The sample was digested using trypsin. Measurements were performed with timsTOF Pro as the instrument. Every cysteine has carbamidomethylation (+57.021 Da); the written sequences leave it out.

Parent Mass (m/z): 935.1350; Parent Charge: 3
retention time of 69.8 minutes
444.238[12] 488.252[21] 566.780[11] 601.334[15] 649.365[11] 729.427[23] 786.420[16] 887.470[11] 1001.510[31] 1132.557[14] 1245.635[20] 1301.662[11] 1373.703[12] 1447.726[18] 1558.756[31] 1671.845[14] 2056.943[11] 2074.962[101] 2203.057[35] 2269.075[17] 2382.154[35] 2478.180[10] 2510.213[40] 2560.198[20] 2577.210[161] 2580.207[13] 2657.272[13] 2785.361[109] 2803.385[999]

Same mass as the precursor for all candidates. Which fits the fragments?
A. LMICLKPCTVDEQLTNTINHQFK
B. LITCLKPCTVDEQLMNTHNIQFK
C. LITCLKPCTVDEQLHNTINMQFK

LITCLKPCTVDEQLMNTHNIQFK, labeled B. Matched b and y ions: 7 for A, 22 for B and 16 for C.

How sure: very strong
Peaks accounted for: 649.365 y_5, 786.420 y_6 +H, 887.470 y_7 +T, 444.238 y_7²⁺, 1001.510 y_8 +N, 1132.557 y_9 +M, 566.780 y_9²⁺, 1245.635 y_10 +L, 1373.703 y_11 +Q, 2074.962 y_17, 2203.057 y_18 +K, 2577.210 y_21 +TCL, 488.252 b_4, 601.334 b_5 +L, 729.427 b_6 +K, 1301.662 b_11, 1558.756 b_13 +EQ, 1671.845 b_14 +L, 2269.075 b_19, 2382.154 b_20 +I, 2510.213 b_21 +Q, 2657.272 b_22 +F, 2056.943 y_17-H2O, 2560.198 y_21-NH3, 2803.385 p